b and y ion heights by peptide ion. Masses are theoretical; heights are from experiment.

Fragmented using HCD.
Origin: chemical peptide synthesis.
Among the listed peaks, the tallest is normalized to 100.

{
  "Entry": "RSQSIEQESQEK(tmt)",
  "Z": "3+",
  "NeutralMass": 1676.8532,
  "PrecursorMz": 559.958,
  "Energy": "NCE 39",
  "ms2": [[230.119,5,"b4++"],[286.661,3,"b5++"],[351.182,8,"b6++"],[372.199,11,"b3"],[376.276,92,"y1"],[459.231,36,"b4"],[479.733,5,"b8++"],[505.318,100,"y2"],[572.315,64,"b5"],[633.377,41,"y3"],[701.358,76,"b6"],[720.409,49,"y4"],[829.416,34,"b7"],[849.452,10,"y5"],[958.459,21,"b8"],[1045.491,6,"b9"]]
}

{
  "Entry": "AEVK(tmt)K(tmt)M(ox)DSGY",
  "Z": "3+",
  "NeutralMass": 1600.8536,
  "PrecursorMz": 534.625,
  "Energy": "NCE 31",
  "ms2": [[182.081,23,"y1"],[201.087,100,"b2"],[239.103,10,"y2"],[507.839,28,"b5++"],[581.357,13,"b6++"],[638.870,20,"b7++"],[651.860,15,"y7++"],[682.386,8,"b8++"],[701.394,12,"y8++"],[710.897,11,"b9++"],[945.455,9,"y6"]]
}

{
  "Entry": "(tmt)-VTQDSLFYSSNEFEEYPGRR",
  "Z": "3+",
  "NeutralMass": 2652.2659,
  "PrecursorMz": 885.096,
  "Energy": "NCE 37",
  "ms2": [[175.119,75,"y1"],[243.151,34,"y4++"],[324.682,53,"y5++"],[329.239,46,"b1"],[331.220,4,"y2"],[388.242,5,"y3"],[389.204,20,"y6++"],[430.286,19,"b2"],[453.725,6,"y7++"],[485.294,24,"y4"],[527.259,31,"y8++"],[558.345,17,"b3"],[591.781,6,"y9++"],[648.358,20,"y5"],[648.802,5,"y10++"],[673.372,67,"b4"],[692.318,13,"y11++"],[735.834,9,"y12++"],[760.404,89,"b5"],[777.400,8,"y6"],[817.366,8,"y13++"],[873.488,100,"b6"],[890.900,9,"y14++"],[906.443,7,"y7"],[990.958,38,"y16++"],[1020.556,59,"b7"],[1048.471,4,"y17++"],[1053.511,8,"y8"],[1163.025,15,"y19++"],[1183.620,15,"b8"],[1240.084,10,"b19++"],[1270.652,4,"b9"],[1296.597,4,"y10"]]
}

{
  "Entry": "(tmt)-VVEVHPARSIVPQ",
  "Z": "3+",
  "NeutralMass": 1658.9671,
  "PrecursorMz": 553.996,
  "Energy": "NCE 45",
  "ms2": [[147.076,41,"y1"],[244.129,61,"y2"],[329.239,35,"b1"],[343.198,1,"y3"],[397.242,9,"b5++"],[428.307,27,"b2"],[445.768,2,"b6++"],[481.287,4,"b7++"],[557.350,100,"b3"],[559.338,17,"b8++"],[602.854,12,"b9++"],[656.418,36,"b4"],[659.396,9,"b10++"],[770.452,1,"y7"],[793.477,11,"b5"],[867.505,23,"y8"],[961.567,4,"b7"],[1004.564,1,"y9"]]
}

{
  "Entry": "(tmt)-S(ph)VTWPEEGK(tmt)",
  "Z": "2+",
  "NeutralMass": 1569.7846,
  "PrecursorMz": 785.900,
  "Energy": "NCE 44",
  "ms2": [[376.276,33,"y1"],[397.169,33,"b1"],[433.297,61,"y2"],[562.340,37,"y3"],[691.382,14,"y4"],[788.435,100,"y5"],[974.514,7,"y6"],[1075.562,4,"y7"]]
}